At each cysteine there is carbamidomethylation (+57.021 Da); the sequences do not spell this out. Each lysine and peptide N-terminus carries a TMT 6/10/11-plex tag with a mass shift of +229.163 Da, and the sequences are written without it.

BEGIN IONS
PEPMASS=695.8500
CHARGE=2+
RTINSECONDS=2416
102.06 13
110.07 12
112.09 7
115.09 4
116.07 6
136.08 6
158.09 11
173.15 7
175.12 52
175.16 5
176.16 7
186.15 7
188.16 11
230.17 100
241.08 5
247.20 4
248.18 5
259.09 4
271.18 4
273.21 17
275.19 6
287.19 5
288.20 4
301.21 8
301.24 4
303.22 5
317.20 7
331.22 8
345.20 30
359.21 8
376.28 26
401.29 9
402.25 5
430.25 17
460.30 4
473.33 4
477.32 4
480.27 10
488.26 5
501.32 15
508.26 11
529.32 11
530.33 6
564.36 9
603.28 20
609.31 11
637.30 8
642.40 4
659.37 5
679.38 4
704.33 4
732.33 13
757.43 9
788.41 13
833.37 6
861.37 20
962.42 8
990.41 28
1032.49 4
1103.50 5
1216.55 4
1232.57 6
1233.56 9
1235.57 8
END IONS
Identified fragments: whole tag = 230.17 | y1 = 175.12 | b6 = 990.41 | b5 = 861.37 | b3 = 603.28 | immonium E = 102.06 | y6 = 788.41 | b4 = 732.33 | y1-17 = 158.09 | y3 = 401.29 | a1 = 331.22 | b1 = 359.21 | a6 = 962.42 | immonium R-17 = 112.09 | a5 = 833.37 | y4 = 530.33 | y5 = 659.37 | b2 = 488.26 | b7 = 1103.50 | y2-17 = 271.18 | y2 = 288.20 | a4 = 704.33 | y8 = 1032.49
Proposed sequence: EEDEEELLR (99%)
Modified residues: only the fixed ones; Formula: C55[13C]4H96N13[15N]O24; Error: +2.0 ppm; Bond coverage: 8 of 8

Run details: Organism of origin: Mus musculus. Recorded for this sample: material: skeletal muscle. Protein digestion was performed with trypsin. Measured on Q Exactive HF.